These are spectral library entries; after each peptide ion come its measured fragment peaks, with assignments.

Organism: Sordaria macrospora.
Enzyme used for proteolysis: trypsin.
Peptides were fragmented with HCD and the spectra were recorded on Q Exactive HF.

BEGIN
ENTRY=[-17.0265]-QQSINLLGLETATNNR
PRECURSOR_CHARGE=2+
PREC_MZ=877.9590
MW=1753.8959
ProductMz	height	Annotation
1642.0303	0.02
1341.0806	0.04
1340.7515	0.02
1315.7003	0.19	y12
1201.6440	0.12	y11
1090.5654	0.03
1088.5719	0.44	y10
1071.5537	0.02	y10-NH3
1070.5679	0.03	y10-H2O
975.4878	1.00	y9
958.4603	0.03	y9-NH3
929.1783	0.02
918.4642	0.15	y8
805.3831	0.30	y7
676.3386	0.21	y6
667.3416	0.78	b6
667.2200	0.03
575.2862	0.09	y5
554.2583	0.23	b5
537.2355	0.02	b5-NH3
536.2448	0.02	b5-H2O
509.2336	0.02
504.2548	0.14	y4
440.2144	0.29	b4
436.1313	0.02
428.2519	0.02	int SINL
422.2044	0.23	b4-H2O
412.2213	0.22	a4
403.2043	0.04	y3
394.2093	0.24
383.1882	0.02
341.2166	0.03	int INL
327.1302	0.33	b3
316.1662	0.03
315.1673	0.19	int SIN
309.1184	0.09	b3-H2O
305.1044	0.03
289.1602	0.03	y2
272.1362	0.03	y2-NH3
240.0980	0.18	b2
228.1342	0.11	int IN
222.4211	0.07
222.0877	0.02	b2-H2O
201.1235	0.09	int SI
200.1391	0.04	int IN-CO
187.1108	0.02
175.1189	0.04	y1
173.1287	0.14	int SI-CO
155.1177	0.03
124.3005	0.02
END
ID confidence: 99%

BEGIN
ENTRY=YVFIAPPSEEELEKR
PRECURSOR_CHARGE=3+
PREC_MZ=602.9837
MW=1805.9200
ProductMz	height	Annotation
1354.1757	0.04
1214.5973	0.09
1213.6130	0.15	y10
1118.5406	0.05
1116.5535	0.50	y9
1053.4774	0.12
1019.5002	0.16	y8
911.4002	0.03
803.4282	0.02	y6
674.3859	0.03	y5
607.3091	0.04	y10²⁺
581.1937	0.02
545.3409	0.02	y4
489.1615	0.09
413.2636	0.05
411.1868	0.02	int PPSE
410.2056	0.09	b3
332.1973	0.02	int FIA
305.0853	0.03
303.2118	0.14	y2
263.1398	0.30	b2
261.1602	0.17	int FI
247.1444	0.02	int VF
235.1445	0.73	a2
233.1655	0.30	int FI-CO
222.3532	0.05
196.3948	0.02
195.1135	0.02	int PP
187.1442	0.11
175.1196	0.24	y1
169.0971	0.08	int AP
159.0912	0.09
157.0978	0.03
143.1178	0.04
141.1024	0.13	int AP-CO
136.0760	1.00	immonium Y
136.0643	0.03
END
ID confidence: 99%